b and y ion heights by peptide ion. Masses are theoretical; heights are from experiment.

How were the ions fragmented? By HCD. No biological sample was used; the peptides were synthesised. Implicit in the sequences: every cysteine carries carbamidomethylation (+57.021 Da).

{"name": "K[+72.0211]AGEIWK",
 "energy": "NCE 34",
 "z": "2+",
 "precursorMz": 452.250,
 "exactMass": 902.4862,
 "peak_list": [[147.113, 40, "y1"], [272.160, 30, "b2"], [329.182, 19, "b3"], [333.192, 100, "y2"], [446.276, 19, "y3"], [458.225, 35, "b4"], [571.309, 6, "b5"], [575.319, 4, "y4"], [632.340, 70, "y5"], [703.377, 80, "y6"]]}

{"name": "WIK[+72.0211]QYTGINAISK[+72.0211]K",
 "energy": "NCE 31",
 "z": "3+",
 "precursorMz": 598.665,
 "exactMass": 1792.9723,
 "peak_list": [[147.113, 27, "y1"], [217.634, 1, "y3^2"], [274.176, 3, "y4^2"], [309.695, 1, "y5^2"], [347.229, 29, "y2"], [366.716, 2, "y6^2"], [396.208, 5, "b5^2"], [434.261, 92, "y3"], [446.732, 6, "b6^2"], [500.287, 19, "b3"], [531.785, 1, "b8^2"], [547.345, 57, "y4"], [618.382, 40, "y5"], [624.325, 3, "b10^2"], [628.345, 37, "b4"], [724.383, 3, "b12^2"], [732.425, 100, "y6"], [747.912, 4, "y12^2"], [791.409, 8, "b5"], [824.441, 1, "b13^2"], [845.509, 8, "y7"], [892.456, 7, "b6"], [902.531, 14, "y8"], [949.478, 33, "b7"], [1003.578, 4, "y9"], [1062.562, 4, "b8"], [1166.642, 2, "y10"], [1247.642, 5, "b10"]]}

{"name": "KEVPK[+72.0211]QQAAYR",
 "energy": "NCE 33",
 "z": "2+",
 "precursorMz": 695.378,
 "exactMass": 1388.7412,
 "peak_list": [[175.119, 7, "y1"], [258.145, 5, "b2"], [338.182, 3, "y2"], [357.213, 21, "b3"], [409.219, 3, "y3"], [468.749, 2, "y7^2"], [480.257, 3, "y4"], [517.275, 29, "y8^2"], [566.809, 8, "y9^2"], [608.315, 4, "y5"], [608.322, 4, "b10^2"], [736.374, 6, "y6"], [936.490, 5, "y7"], [1033.542, 100, "y8"], [1132.611, 21, "y9"], [1261.654, 11, "y10"]]}

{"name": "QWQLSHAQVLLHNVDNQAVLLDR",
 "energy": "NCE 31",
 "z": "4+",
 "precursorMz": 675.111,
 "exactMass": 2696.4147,
 "peak_list": [[175.119, 75, "y1"], [258.661, 4, "y4^2"], [290.146, 16, "y2"], [308.195, 3, "y5^2"], [315.145, 8, "b2"], [390.693, 1, "b6^2"], [403.230, 47, "y3"], [443.204, 4, "b3"], [464.764, 2, "y8^2"], [481.261, 2, "b12^3"], [516.314, 100, "y4"], [519.276, 4, "b13^3"], [556.288, 4, "b4"], [596.317, 2, "b10^2"], [615.382, 81, "y5"], [628.655, 8, "b16^3"], [652.859, 1, "b11^2"], [686.420, 40, "y6"], [697.363, 4, "y12^2"], [714.719, 3, "y19^3"], [721.389, 13, "b12^2"], [753.905, 5, "y13^2"], [780.379, 8, "b6"], [795.100, 18, "y21^3"], [803.433, 2, "b21^3"], [814.478, 4, "y7"], [827.944, 3, "b14^2"], [851.416, 2, "b7"], [859.981, 2, "y15^2"], [885.458, 13, "b15^2"], [928.521, 24, "y8"], [942.479, 16, "b16^2"], [959.529, 6, "y17^2"], [979.474, 4, "b8"], [1042.027, 4, "b18^2"], [1043.548, 24, "y9"], [1071.574, 6, "y19^2"], [1078.543, 1, "b9"], [1204.645, 1, "b21^2"], [1256.659, 1, "y11"], [1393.718, 1, "y12"], [1441.770, 1, "b12"], [1555.813, 1, "b13"]]}

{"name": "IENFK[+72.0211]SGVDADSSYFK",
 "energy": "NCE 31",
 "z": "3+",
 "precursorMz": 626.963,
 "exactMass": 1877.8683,
 "peak_list": [[147.113, 100, "y1"], [243.134, 89, "b2"], [294.181, 73, "y2"], [352.684, 1, "b5^2"], [357.177, 31, "b3"], [409.190, 6, "y7^2"], [474.245, 5, "b8^2"], [531.759, 3, "b9^2"], [544.277, 12, "y4"], [567.277, 12, "b10^2"], [631.309, 45, "y5"], [688.322, 78, "y12^2"], [704.361, 3, "b5"], [746.336, 43, "y6"], [761.857, 1, "y13^2"], [791.393, 4, "b6"], [817.373, 29, "y7"], [818.878, 32, "y14^2"], [848.415, 2, "b7"], [883.399, 19, "y15^2"], [932.400, 65, "y8"], [1031.468, 7, "y9"], [1088.490, 38, "y10"], [1175.521, 54, "y11"], [1248.574, 7, "b11"], [1375.638, 11, "y12"], [1522.706, 4, "y13"]]}

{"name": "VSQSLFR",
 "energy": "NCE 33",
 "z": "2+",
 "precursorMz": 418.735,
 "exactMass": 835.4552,
 "peak_list": [[175.119, 69, "y1"], [187.108, 26, "b2"], [322.187, 19, "y2"], [435.271, 15, "y3"], [522.303, 53, "y4"], [650.362, 41, "y5"], [737.394, 100, "y6"]]}

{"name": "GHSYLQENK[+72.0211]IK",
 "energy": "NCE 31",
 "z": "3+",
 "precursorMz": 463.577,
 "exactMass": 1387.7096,
 "peak_list": [[147.113, 100, "y1"], [195.088, 34, "b2"], [260.197, 31, "y2"], [279.637, 10, "b5^2"], [282.120, 30, "b3"], [416.232, 28, "y6^2"], [460.313, 39, "y3"], [465.209, 9, "b8^2"], [554.306, 6, "y8^2"], [558.267, 53, "b5"], [574.356, 38, "y4"], [686.326, 21, "b6"], [703.398, 63, "y5"], [815.368, 5, "b7"], [831.457, 17, "y6"], [944.541, 3, "y7"]]}